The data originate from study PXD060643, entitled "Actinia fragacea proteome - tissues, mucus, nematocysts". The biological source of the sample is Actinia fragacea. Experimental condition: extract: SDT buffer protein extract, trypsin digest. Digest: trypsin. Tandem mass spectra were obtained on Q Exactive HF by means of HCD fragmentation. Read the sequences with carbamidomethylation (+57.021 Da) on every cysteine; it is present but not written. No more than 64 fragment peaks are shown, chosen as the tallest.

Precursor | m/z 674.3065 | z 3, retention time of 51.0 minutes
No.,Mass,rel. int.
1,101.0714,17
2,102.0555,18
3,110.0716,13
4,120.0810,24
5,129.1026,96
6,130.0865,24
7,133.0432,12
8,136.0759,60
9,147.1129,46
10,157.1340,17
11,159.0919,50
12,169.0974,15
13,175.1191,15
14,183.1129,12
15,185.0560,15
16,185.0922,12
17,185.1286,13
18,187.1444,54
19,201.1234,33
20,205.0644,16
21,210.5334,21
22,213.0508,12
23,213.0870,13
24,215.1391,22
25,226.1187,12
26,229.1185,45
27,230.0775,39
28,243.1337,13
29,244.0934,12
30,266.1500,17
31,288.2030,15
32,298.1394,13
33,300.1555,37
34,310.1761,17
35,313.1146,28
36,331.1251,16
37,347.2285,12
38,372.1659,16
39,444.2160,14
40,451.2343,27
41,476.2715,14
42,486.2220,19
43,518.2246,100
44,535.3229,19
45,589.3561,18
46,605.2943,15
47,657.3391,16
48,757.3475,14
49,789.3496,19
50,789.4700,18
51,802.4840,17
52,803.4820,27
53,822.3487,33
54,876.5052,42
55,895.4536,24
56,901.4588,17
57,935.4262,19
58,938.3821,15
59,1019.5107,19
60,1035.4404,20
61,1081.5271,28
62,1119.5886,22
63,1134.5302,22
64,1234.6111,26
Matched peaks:
147.11	y1
310.18	y2
895.45	y7
1081.53	y8
789.35	y12(2+)
230.08	b2
331.13	b3
129.10	y1-H2O
130.09	y1-NH3
757.35	y12-CH4SO(2+)
213.05	b2-NH3
313.11	b3-H2O
102.06	immonium E
136.08	immonium Y
159.09	immonium W
Suggested sequence: DNTLGM[Oxidation]YEWNDDKLYK
Probability correct: 90%
Mods: oxidation on M6
Calculated mass: 2019.8884 Da
Explained intensity: 32%
Cleavages seen: 7 of 15
Observed mass: 2019.898 Da